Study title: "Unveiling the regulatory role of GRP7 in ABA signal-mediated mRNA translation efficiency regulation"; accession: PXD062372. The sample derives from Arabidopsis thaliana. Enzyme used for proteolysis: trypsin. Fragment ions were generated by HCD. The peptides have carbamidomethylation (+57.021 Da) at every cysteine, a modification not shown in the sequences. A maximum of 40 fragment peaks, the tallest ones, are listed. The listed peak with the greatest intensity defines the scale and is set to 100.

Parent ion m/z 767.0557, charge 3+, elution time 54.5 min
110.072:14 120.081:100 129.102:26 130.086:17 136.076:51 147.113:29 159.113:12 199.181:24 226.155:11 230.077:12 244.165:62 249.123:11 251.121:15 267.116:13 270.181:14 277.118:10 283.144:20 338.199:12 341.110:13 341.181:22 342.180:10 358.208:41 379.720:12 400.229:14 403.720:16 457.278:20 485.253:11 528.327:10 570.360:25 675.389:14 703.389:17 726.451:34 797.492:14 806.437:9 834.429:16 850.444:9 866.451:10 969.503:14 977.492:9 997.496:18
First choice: RKDGVFMYFEDNAGVIVNPK
Match probability: 0.99
Precursor error: -0.6 ppm
Matched intensity: 75%
Bond coverage: 11 of 19
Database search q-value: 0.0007
Measured neutral mass: 2298.145 Da
Order not shown by the fragments: R1-D3, G4-F6, F9-N12, G14-V15
Fragment matches: imm. F at 120.081, y(1)-H2O+ at 129.102, y(1)-NH3+ at 130.086, imm. Y at 136.076, y(1)+ at 147.113, y(2)-H2O+ at 226.155, DN internal at 230.077, y(2)+ at 244.165, FE-CO internal at 249.123, GVI internal at 270.181, FE internal at 277.118, y(3)-NH3+ at 341.181, NAGV internal at 342.180, y(3)+ at 358.208, b(3)+ at 400.229, y(4)+ at 457.278, y(5)+ at 570.360, a(6)+ at 675.389, b(6)+ at 703.389, y(7)+ at 726.451, y(8)+ at 797.492, a(7)+ at 806.437, b(7)+ at 834.429, a(8)+ at 969.503, b(8)+ at 997.496